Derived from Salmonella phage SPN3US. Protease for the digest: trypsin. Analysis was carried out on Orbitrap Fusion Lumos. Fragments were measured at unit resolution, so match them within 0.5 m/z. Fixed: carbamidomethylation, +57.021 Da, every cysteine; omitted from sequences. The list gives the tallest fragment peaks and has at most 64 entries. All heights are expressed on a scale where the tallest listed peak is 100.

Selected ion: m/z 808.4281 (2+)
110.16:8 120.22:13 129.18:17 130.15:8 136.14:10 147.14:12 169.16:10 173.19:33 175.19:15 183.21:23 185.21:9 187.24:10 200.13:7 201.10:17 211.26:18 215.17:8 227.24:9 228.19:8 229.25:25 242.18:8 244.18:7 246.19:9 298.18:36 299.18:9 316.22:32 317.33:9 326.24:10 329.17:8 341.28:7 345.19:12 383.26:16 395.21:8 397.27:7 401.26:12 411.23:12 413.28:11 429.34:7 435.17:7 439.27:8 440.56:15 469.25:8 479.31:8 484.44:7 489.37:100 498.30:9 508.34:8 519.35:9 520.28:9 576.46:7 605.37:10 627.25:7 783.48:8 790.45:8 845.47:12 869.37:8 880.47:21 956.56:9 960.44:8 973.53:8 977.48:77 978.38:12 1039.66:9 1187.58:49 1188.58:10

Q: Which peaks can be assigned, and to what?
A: y1 175.19, y3 395.21, y5 627.25, y7 783.48, y8 880.47, y9 977.48, y9^2+ 489.37, y11 1187.58, b2 229.25, b3 316.22, b4 429.34, b3-H2O 298.18, b4-H2O 411.23, b5-H2O 508.34, a2 201.10, a4 401.26, a5 498.30, Y immonium 136.14, y9 13C 978.38, y11 13C 1188.58

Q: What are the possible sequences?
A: LDSLPLPPGVTMGYR
Probability: 99%